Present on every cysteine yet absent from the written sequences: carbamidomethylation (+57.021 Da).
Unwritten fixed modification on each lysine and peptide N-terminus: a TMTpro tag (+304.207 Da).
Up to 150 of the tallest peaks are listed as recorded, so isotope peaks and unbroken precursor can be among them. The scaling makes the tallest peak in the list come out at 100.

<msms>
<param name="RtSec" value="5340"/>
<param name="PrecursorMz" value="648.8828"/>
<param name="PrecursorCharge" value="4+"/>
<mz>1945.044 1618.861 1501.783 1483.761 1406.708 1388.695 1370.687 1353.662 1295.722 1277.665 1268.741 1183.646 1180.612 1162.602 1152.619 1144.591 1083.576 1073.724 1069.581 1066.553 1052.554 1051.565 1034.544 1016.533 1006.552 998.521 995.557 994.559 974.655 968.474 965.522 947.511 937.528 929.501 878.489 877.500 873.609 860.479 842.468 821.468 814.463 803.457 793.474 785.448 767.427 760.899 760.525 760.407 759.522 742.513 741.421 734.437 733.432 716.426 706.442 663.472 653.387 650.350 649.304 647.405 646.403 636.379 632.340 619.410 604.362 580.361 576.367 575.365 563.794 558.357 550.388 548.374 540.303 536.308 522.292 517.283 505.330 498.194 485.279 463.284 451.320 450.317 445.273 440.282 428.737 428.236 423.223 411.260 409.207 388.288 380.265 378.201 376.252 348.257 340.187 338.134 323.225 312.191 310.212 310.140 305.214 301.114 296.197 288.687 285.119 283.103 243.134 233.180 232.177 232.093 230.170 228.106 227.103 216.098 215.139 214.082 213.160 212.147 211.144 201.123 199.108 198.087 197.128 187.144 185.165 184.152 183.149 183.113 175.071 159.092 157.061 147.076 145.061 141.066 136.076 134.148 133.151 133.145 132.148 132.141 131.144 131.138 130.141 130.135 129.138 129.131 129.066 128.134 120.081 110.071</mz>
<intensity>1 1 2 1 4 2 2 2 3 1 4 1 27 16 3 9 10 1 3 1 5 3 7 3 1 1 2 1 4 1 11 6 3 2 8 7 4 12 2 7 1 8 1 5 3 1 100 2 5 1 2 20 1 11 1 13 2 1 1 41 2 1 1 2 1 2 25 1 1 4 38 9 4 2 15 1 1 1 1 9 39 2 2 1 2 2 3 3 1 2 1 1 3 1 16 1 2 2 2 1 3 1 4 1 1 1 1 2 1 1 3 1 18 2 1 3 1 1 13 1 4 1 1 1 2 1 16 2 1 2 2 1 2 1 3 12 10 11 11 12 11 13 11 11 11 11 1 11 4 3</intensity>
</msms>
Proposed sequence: ASLASSGSSQPELVTIPLVK (99%)
PTMs: only the fixed ones; Monoisotopic mass: 2591.5031 Da; Share of listed intensity explained: 76%; Bond coverage: 18 of 19; Observed mass: 2591.502 Da
What each peak is:
ion	m/z
reporter ion	128.134
reporter ion	129.131
reporter ion	129.138
reporter ion	130.135
reporter ion	130.141
reporter ion	131.138
reporter ion	131.144
reporter ion	132.141
reporter ion	132.148
reporter ion	133.145
reporter ion	133.151
reporter ion	134.148
internal-SG	145.061
internal-SS-CO	147.076
internal-SS-H2O	157.061
internal-SS	175.071
internal-SL-H2O	183.113
internal-IP-CO	183.149
internal-IP-CO iso1	184.152
internal-LV-CO	185.165
internal-TI-CO	187.144
internal-TI-H2O	197.128
internal-SQ-H2O	198.087
internal-PE-CO	199.108
internal-SL	201.123
internal-IP	211.144
internal-IP iso1	212.147
internal-LV	213.160
internal-SSG-H2O	214.082
internal-TI	215.139
internal-SQ	216.098
internal-PE	227.103
internal-PE iso1	228.106
internal-SSG	232.093
internal-EL	243.134
tag ion	305.214
internal-PLV	310.212
internal-TIP	312.191
internal-PEL	340.187
a1	348.257
b1	376.252
internal-VTIP	411.260
b2-H2O	445.273
y1	451.320
b2	463.284
internal-PELVT	540.303
a3	548.374
y2	550.388
b3-H2O	558.357
b3	576.367
internal-PELVTI	653.387
y3	663.472
a5	706.442
b5-H2O	716.426
b5	734.437
y4-H2O	742.513
y4	760.525
a6	793.474
b6-H2O	803.457
b6	821.468
b7-H2O	860.479
y5	873.609
b7	878.489
a8	937.528
b8-H2O	947.511
b8	965.522
y6	974.655
b9-H2O	1034.544
b9	1052.554
y7	1073.724
a10	1152.619
b10-H2O	1162.602
b10	1180.612
b11	1277.665
b12-H2O	1388.695
b12	1406.708
b13-H2O	1501.783
b14	1618.861

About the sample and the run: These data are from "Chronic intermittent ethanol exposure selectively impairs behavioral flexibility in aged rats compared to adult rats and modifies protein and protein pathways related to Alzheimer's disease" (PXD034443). Species of origin: Rattus norvegicus. Recorded for this sample: material: hippocampus; time: aged (70 weeks old at start); tmt mix: ethanol gavage and water gavage rats; fraction: 11. Digestion enzyme: trypsin. What were the spectra measured on? Q Exactive HF.